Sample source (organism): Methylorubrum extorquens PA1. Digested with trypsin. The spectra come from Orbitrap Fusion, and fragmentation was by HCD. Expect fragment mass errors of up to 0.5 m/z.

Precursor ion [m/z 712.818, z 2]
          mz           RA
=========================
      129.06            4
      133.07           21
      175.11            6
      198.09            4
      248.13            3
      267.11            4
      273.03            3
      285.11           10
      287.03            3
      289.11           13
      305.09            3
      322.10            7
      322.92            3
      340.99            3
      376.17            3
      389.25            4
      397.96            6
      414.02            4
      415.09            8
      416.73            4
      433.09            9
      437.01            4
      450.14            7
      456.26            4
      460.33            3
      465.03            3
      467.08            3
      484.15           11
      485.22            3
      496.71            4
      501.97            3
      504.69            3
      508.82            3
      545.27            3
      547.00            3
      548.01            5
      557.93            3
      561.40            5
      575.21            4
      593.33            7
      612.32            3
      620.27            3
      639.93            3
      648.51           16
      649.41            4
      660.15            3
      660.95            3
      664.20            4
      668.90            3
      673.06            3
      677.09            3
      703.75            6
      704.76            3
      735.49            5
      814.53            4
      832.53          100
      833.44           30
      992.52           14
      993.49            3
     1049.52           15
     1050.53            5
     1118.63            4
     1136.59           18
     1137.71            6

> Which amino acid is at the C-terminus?
Arginine [R].

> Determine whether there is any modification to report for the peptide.
Yes, the peptide bears carbamidomethylation on C3 and carbamidomethylation on C6.

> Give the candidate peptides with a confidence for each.
GAC(+57.02)SGC(+57.02)PSSTATLR
Certainty: almost certain, 99%

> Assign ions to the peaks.
b_2 = 129.06, y_1 = 175.11, b_3 = 289.11, b_4 = 376.17, y_3 = 389.25, b_5 = 433.09, y_4 = 460.33, y_5 = 561.40, b_6-H2O = 575.21, b_6 = 593.33, y_6 = 648.51, y_6 isotope = 649.41, y_7 = 735.49, y_8-H2O = 814.53, y_8 = 832.53, y_8 isotope = 833.44, y_9 = 992.52, y_9 isotope = 993.49, y_10 = 1049.52, y_10 isotope = 1050.53, y_11-H2O = 1118.63, y_11 = 1136.59, y_11 isotope = 1137.71

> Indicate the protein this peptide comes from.
NifU family protein (BK022_10480, A0A1S1P615), residues 155 to 168 (other genes whose proteins hold it: 1).

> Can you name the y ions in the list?
y1, y3, y4, y5, y6, y7, y8, y9, y10 and y11.

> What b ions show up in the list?
b2, b3, b4, b5 and b6.

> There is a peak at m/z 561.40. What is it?
It is y_5 at m/z 561.40: the last 5 residues (TATLR), charge 1+.